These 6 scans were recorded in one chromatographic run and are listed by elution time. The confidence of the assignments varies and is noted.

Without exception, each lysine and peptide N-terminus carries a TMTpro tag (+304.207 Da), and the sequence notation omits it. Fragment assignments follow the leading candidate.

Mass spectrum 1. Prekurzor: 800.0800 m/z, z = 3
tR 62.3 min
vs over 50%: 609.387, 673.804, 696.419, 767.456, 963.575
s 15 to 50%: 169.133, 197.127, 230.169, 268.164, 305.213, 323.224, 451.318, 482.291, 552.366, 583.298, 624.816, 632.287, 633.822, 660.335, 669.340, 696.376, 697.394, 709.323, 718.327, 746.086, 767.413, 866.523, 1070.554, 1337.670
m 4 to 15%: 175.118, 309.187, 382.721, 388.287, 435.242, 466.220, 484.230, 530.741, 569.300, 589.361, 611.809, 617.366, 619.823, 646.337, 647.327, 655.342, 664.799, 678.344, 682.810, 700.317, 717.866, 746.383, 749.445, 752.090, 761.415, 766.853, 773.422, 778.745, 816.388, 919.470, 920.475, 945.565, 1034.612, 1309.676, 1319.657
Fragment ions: 451.318 y1 +K | 552.366 y2 +T | 609.387 y3 +G | 696.419 y4 +S | 767.456 y5 +A | 866.523 y6 +V | 963.575 y7 +P | 482.291 y7++ | 1034.612 y8 +A | 632.287 b8++ | 682.810 b9++ +T | 718.327 b10++ +A | 766.853 b11++ +P | 816.388 b12++ +V | 749.445 y5-H2O | 945.565 y7-H2O | 920.475 y16-H3PO4++ | 617.366 b3-H3PO4 | 309.187 b3-H3PO4++ | 382.721 b4-H3PO4++ | 466.220 b5-H2O++ | 530.741 b6-H2O++ | 583.298 b8-H3PO4++ | 633.822 b9-H3PO4++ | 673.804 b9-H2O++ | 1337.670 b10-H3PO4 | 669.340 b10-H3PO4++ | 709.323 b10-H2O++ | 717.866 b11-H3PO4++ | 767.413 parent-H3PO4+++ | 169.133 int(PV-CO) | 197.127 int(PV) | 268.164 int(APV) | 305.213 whole tag
Peptide call: RSS(ph)FSEGQTAPVASGTK
Match probability: 65%
Close rivals: RS(ph)SFSEGQTAPVASGTK 30%

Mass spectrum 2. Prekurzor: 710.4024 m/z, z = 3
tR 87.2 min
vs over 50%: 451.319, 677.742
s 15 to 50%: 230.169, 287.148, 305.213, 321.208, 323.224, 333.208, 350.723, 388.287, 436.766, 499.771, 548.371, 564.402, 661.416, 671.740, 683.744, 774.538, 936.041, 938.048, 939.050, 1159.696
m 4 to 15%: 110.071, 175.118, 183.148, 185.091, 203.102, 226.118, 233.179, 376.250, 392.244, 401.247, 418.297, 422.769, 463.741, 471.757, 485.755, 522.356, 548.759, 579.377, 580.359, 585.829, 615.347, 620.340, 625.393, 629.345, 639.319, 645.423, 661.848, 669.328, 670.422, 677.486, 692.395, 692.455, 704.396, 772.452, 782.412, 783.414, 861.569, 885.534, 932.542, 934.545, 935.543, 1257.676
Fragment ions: 451.319 y1 +K | 564.402 y2 +L | 677.486 y3 +I | 774.538 y4 +P | 861.569 y5 +S | 1159.696 y8 +PSN | 485.755 b6++ | 350.723 b4-H3PO4++ | 401.247 b5-H3PO4++ | 436.766 b6-H3PO4++ | 585.829 b9-H3PO4++ | 1257.676 b10-H3PO4 | 629.345 b10-H3PO4++ | 669.328 b10-H2O++ | 677.742 parent-H3PO4+++ | 704.396 parent-H2O+++ | 185.091 int(PS) | 305.213 whole tag
Peptide call: GRLS(ph)TAPSNSPILK
Match probability: 95%
Close rivals: nothing close

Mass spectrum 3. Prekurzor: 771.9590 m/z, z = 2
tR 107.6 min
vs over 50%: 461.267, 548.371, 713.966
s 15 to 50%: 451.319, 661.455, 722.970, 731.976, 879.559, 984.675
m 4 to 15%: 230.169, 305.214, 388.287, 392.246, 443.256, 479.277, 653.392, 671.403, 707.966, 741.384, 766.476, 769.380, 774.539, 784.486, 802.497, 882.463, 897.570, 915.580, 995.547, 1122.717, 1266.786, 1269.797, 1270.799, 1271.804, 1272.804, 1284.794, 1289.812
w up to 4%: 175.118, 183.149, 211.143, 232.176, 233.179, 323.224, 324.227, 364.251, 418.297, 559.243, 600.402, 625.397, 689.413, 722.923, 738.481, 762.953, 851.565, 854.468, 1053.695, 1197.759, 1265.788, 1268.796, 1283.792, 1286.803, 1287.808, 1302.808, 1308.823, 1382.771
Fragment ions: 451.319 y1 +K | 548.371 y2 +P | 661.455 y3 +L | 774.539 y4 +I | 984.675 y6 +PI | 392.246 b1 +S | 559.243 b2 +S(ph) | 769.380 b4 +PI | 882.463 b5 +I | 995.547 b6 +L | 1053.695 y7-H3PO4 | 461.267 b2-H3PO4 | 671.403 b4-H3PO4 | 784.486 b5-H3PO4 | 897.570 b6-H3PO4 | 364.251 a1 | 741.384 a4 | 854.468 a5 | 722.970 parent-H3PO4++ | 762.953 parent-H2O++ | 183.149 int(PI-CO) | 211.143 int(PI) | 324.227 int(PII) | 305.214 whole tag
Peptide call: SS(ph)PIILPK
Match probability: 99%
Close rivals: nothing close

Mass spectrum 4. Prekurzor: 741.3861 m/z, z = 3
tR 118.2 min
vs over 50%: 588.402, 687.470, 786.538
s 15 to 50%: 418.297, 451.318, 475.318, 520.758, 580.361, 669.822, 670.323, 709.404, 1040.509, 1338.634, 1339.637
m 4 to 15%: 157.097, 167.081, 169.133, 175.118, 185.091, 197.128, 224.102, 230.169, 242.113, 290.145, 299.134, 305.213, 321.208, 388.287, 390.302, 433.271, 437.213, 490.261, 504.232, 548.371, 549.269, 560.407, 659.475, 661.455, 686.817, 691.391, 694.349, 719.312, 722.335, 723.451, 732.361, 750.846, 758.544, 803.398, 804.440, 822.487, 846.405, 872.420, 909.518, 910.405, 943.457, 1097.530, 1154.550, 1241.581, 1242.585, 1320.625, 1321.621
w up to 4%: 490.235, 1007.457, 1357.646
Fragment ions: 175.118 y1 +R | 290.145 y2 +D | 490.261 y4 +SI | 732.361 y6 +NQ | 803.398 y7 +A | 418.297 b1 +L | 475.318 b2 +G | 588.402 b3 +L | 687.470 b4 +V | 786.538 b5 +V | 872.420 y8-H3PO4 | 943.457 y9-H3PO4 | 1040.509 y10-H3PO4 | 520.758 y10-H3PO4++ | 1097.530 y11-H3PO4 | 549.269 y11-H3PO4++ | 1154.550 y12-H3PO4 | 1241.581 y13-H3PO4 | 1338.634 y14-H3PO4 | 669.822 y14-H3PO4++ | 390.302 a1 | 560.407 a3 | 659.475 a4 | 758.544 a5 | 157.097 int(PS-CO) | 167.081 int(PS-H2O) | 169.133 int(VP-CO) | 185.091 int(PS) | 197.128 int(VP) | 224.102 int(PSG-H2O) | 242.113 int(PSG) | 299.134 int(PSGG) | 305.213 whole tag | 670.323 y14-H3PO4++ isotope | 1242.585 y13-H3PO4 isotope | 1339.637 y14-H3PO4 isotope
Peptide call: LGLVVPSGGPAS(ph)ANQSIDR
Match probability: 98%
Close rivals: nothing close

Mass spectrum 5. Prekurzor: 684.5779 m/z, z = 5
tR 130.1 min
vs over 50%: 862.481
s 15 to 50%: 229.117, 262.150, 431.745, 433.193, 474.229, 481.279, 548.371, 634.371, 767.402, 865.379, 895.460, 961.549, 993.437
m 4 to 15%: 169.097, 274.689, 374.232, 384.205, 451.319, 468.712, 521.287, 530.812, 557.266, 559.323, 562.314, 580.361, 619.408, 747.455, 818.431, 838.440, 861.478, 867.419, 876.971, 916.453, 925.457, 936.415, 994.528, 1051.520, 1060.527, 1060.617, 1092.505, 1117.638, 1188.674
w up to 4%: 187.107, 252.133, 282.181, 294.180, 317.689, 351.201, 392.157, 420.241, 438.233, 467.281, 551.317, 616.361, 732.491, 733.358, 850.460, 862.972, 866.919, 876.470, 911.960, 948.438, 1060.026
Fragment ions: 451.319 y1 +K | 548.371 y2 +P | 274.689 y2++ | 619.408 y3 +A | 732.491 y4 +I | 562.314 b2 +QE | 818.431 b5 +AGQ | 733.358 b10++ | 925.457 b14++ | 1060.026 b17++ +PTA | 866.919 b13-H2O++ | 876.470 b14-H3PO4++ | 916.453 b14-H2O++ | 1051.520 b17-NH3++ | 867.419 b13-H2O++ isotope | 876.971 b14-H3PO4++ isotope | 1060.527 b17++ isotope
Peptide call: QEAGQIS(ph)PNRPTSVPTAPALSSIIAPK
Match probability: 80%
Close rivals: nothing close

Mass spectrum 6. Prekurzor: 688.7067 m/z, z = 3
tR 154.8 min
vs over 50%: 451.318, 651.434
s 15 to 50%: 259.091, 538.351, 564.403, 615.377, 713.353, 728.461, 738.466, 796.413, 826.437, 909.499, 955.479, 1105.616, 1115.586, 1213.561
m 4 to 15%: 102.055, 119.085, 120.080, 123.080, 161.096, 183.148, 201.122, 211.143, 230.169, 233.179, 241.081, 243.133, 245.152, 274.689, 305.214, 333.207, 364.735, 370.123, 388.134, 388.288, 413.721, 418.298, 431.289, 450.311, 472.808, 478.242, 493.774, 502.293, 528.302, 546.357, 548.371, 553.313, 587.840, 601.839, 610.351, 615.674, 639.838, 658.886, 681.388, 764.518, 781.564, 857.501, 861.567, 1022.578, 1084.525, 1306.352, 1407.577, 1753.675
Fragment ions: 451.318 y1 +K | 564.403 y2 +L | 651.434 y3 +S | 738.466 y4 +S | 713.353 b3 +S(ph)QL | 826.437 b4 +L | 955.479 b5 +E | 1084.525 b6 +E | 1213.561 b7 +E | 502.293 b2-H3PO4 | 615.377 b3-H3PO4 | 728.461 b4-H3PO4 | 857.501 b5-H3PO4 | 1115.586 b7-H3PO4 | 201.122 int(LS) | 241.081 int(EE-H2O) | 243.133 int(LE) | 259.091 int(EE) | 370.123 int(EEE-H2O) | 388.134 int(EEE) | 102.055 immonium E | 305.214 whole tag
Peptide call: S(ph)QLLEEELSSLK
Match probability: 95%
Close rivals: nothing close

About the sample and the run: Sample details: fraction: 1. Digested with trypsin. Fragmentation mode: HCD.